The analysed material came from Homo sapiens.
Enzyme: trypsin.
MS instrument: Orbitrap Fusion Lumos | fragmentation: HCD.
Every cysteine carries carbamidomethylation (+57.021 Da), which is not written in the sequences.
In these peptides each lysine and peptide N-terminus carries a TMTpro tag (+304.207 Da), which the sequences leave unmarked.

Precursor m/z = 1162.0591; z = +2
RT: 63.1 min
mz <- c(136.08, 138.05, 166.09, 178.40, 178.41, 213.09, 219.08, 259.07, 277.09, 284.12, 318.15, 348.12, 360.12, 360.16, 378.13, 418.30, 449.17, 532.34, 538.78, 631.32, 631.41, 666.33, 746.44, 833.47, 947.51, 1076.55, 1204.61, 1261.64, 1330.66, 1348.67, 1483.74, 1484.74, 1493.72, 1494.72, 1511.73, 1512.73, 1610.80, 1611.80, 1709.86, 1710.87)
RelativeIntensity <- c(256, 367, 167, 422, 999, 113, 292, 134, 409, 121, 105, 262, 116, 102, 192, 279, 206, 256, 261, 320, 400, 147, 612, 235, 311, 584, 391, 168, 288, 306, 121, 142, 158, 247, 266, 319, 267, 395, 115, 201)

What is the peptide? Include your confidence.
LNVDSNEQGSYVVAM[Oxidation]ETF
Probability: 99%
Next best: none

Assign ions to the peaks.
y1	166.09
b1	418.30
b2	532.34
b3	631.41
b4	746.44
b5	833.47
b6	947.51
b7	1076.55
b8	1204.61
b9	1261.64
b10	1348.67
b11	1511.73
b12	1610.80
b13	1709.86
b10-H2O	1330.66
b11-H2O	1493.72
a11	1483.74
internal AM[Oxidation]	219.08
internal M[Oxidation]E-H2O	259.07
internal M[Oxidation]E	277.09
internal VAM[Oxidation]	318.15
internal AM[Oxidation]E	348.12
internal M[Oxidation]ET-H2O	360.12
internal M[Oxidation]ET	378.13
internal AM[Oxidation]ET	449.17
imm. Y	136.08
a11 iso1	1484.74
b11-H2O iso1	1494.72
b11 iso1	1512.73
b12 iso1	1611.80
b13 iso1	1710.87

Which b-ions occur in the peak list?
b1, b2, b3, b4, b5, b6, b7, b8, b9, b10, b11, b12 and b13.

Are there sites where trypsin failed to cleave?
There are none.

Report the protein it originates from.
DNA damage-binding protein 1 (DDB1, Q16531), residues 336 to 353.